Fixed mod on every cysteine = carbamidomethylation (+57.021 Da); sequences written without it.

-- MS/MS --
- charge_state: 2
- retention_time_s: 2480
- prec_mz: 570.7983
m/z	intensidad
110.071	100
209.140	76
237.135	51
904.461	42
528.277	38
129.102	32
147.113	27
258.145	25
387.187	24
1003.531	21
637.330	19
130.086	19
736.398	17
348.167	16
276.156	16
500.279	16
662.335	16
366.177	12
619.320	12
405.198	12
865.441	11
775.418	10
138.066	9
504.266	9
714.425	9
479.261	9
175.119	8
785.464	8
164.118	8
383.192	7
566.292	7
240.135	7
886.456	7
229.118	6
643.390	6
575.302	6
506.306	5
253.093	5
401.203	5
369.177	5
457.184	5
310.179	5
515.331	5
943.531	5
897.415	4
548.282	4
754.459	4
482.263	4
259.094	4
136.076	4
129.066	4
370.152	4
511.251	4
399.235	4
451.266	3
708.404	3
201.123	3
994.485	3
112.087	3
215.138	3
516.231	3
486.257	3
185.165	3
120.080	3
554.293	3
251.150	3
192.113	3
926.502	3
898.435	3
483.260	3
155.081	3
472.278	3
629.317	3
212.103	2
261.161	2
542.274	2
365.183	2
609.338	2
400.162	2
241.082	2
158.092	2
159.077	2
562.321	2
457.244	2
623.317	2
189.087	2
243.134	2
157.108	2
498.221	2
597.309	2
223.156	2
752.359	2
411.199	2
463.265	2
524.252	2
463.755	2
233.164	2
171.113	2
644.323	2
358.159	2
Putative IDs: {"HVEISAVEEK": "almost certain"}
Elemental formula: C49H81N13O18; Calculated mass: 1139.5823 Da; Error: -0.2 ppm; Explained intensity: 72%; Bond coverage: 9 of 9; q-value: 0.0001; Residues the ladder does not order: none
Explained peaks:
110.071: Imm-H
209.140: a2
237.135: b2
904.461: y8
129.102: y1-H2O
147.113: y1
258.145: y2-H2O
387.187: y3-H2O
1003.531: y9
637.330: b6
130.086: y1-NH3
736.398: b7
348.167: b3-H2O
276.156: y2
662.335: y6
366.177: b3
619.320: b6-H2O
405.198: y3
865.441: b8
775.418: y7
504.266: y4
479.261: b4
566.292: b5
886.456: y8-H2O
229.118: int(VE)
575.302: y5
401.203: int(EISA)
548.282: b5-H2O
259.094: int(EE)
451.266: a4
708.404: a7
201.123: int(IS)
994.485: b9
215.138: int(EI-CO)
486.257: y4-H2O
609.338: a6
241.082: int(EE-H2O)
159.077: int(SA)
243.134: int(EI)
171.113: int(AV)
644.323: y6-H2O
358.159: int(VEE)

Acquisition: The enzyme used for digestion was trypsin. The instrument was Orbitrap Exploris 480, and the fragmentation method was HCD.